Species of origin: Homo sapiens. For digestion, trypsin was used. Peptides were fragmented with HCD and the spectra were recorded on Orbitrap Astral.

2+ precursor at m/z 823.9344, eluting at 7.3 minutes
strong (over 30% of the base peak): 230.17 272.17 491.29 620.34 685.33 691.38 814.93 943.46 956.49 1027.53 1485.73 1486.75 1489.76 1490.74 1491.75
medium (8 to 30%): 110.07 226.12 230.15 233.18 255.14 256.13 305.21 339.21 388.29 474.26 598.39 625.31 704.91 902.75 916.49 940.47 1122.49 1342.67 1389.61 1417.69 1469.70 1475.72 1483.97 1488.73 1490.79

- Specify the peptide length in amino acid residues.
  The peptide is 11 residues long.

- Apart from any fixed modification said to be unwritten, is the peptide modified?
  Yes, the peptide bears a TMTpro tag on the N-terminus and carbamidomethylation on C8.

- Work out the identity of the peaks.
  272.17: y2; 956.49: y8; 1027.53: y9; 491.29: b1; 620.34: b2; 691.38: b3; 916.49: b5; 255.14: y2-17; 814.93: precursor-18^2; 685.33: int. PQISC[Carbamidomethyl]V; 305.21: tag ion

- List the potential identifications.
  [TMTpro]-WEAPQISC[Carbamidomethyl]VPR
Posterior probability: 0.99
Alternatives: none close

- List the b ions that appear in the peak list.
  b1, b2, b3 and b5.

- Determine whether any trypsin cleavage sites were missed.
  The peptide contains none.